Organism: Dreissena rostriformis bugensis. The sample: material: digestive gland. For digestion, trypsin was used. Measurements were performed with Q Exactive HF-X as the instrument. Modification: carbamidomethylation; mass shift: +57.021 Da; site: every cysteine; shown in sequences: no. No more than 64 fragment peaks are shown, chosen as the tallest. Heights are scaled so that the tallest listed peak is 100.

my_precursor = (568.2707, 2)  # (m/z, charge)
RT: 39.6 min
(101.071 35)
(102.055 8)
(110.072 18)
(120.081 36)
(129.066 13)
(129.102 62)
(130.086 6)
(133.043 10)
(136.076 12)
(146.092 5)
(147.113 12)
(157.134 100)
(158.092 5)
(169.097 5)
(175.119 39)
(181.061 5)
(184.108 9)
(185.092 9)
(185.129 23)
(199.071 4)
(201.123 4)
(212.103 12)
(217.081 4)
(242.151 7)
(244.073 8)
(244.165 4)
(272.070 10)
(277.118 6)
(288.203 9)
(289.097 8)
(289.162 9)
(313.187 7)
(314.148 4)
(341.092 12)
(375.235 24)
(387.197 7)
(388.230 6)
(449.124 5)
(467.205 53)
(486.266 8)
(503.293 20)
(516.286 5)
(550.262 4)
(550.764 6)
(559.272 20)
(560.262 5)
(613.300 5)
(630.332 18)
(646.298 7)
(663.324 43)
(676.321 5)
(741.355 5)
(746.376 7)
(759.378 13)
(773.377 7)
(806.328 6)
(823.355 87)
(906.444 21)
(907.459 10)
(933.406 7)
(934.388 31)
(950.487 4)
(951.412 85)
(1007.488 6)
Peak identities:
175.119 → y1
288.203 → y2
375.235 → y3
503.293 → y4
663.324 → y5
823.355 → y6
951.412 → y7
185.129 → b2
313.187 → b3
158.092 → y1-NH3
486.266 → y4-NH3
646.298 → y5-NH3
806.328 → y6-NH3
933.406 → y7-H2O
934.388 → y7-NH3
467.205 → y7-H2O 2+
157.134 → a2
201.123 → int(SL)
242.151 → int(IQ)
289.097 → int(QC)
449.124 → int(QCC)
101.071 → Q immonium
133.043 → C(cam) immonium
Match: AIQCCQSLR
Assignment confidence: confident
Modifications: only the fixed ones | Theoretical neutral mass: 1134.5274 Da | Mass error: -0.5 ppm | Matched intensity: 59% | Cleavages seen: 7 of 8 | Measured neutral mass: 1134.527 Da | Residues whose order the peaks leave open: A1-I2